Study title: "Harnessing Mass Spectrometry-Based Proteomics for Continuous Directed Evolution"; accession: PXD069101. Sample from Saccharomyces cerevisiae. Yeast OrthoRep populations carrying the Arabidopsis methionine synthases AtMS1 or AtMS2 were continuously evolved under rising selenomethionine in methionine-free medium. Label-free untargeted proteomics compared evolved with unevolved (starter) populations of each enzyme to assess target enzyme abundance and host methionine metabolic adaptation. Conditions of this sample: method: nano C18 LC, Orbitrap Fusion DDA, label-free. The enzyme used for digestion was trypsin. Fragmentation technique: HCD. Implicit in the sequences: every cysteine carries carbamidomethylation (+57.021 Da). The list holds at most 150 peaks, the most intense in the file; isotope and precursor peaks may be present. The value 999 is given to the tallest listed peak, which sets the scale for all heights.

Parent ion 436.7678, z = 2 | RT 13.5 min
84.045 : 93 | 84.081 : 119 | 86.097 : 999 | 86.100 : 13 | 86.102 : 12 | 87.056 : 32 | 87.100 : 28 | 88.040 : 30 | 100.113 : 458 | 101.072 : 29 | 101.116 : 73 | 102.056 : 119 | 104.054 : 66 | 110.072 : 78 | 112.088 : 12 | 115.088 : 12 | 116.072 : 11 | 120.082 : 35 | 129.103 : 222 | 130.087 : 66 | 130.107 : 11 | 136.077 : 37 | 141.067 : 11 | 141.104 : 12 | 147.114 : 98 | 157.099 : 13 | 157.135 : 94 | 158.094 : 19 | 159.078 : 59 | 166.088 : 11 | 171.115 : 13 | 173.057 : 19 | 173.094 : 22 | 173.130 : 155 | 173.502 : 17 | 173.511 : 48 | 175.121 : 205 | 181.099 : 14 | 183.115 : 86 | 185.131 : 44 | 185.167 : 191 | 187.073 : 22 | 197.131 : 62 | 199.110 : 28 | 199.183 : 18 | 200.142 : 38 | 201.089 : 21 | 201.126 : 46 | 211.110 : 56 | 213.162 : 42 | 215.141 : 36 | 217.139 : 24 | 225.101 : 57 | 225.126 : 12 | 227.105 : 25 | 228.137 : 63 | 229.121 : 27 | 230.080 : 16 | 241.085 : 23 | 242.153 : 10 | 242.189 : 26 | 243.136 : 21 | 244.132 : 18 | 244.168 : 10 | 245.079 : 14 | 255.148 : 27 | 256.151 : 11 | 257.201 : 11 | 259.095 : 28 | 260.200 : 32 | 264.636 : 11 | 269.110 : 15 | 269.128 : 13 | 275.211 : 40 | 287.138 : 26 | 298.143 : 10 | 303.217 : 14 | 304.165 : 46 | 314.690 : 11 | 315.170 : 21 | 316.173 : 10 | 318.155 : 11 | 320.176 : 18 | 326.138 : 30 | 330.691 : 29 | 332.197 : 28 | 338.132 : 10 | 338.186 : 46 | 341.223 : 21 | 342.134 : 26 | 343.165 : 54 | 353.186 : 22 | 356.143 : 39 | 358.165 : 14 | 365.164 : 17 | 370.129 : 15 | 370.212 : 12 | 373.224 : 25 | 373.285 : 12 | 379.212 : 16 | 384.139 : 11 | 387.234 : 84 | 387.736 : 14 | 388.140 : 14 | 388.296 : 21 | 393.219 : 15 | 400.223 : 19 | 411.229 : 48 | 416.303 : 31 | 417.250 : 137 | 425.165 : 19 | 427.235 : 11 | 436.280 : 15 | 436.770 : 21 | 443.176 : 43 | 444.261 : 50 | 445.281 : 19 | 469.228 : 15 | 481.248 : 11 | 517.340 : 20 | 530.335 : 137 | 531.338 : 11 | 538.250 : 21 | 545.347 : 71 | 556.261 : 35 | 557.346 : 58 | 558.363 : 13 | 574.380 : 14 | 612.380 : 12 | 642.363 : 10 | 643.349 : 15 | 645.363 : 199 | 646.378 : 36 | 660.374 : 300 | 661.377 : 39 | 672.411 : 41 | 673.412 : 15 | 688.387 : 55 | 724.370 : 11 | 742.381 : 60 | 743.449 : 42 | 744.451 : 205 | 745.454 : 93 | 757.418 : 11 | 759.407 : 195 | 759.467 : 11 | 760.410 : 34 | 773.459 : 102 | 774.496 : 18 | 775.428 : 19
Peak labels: y1 = 147.114; y3 = 332.197; y4 = 445.281; y5 = 558.363; y6 = 672.411; b2 = 201.126; b3 = 315.170; y1-H2O = 129.103; y1-NH3 = 130.087; y2-H2O = 200.142; b2-H2O = 183.115; b3-NH3 = 298.143; b4-NH3 = 411.229; a2 = 173.130; precursor++ = 436.770; LNL internal = 341.223; imm K-NH3 = 84.081; imm L/I = 86.097; imm N = 87.056; y1-H2O iso1 = 130.107; b3 iso1 = 316.173; y6 iso1 = 673.412
Proposed peptide: SLNLINAK (very strong, 98%)
Chemical formula: C38H69N11O12
Backbone bonds with an ion: 5 of 7
Protein match: 26S proteasome regulatory subunit RPN3 (RPN3, P40016)
Position in protein: 175-182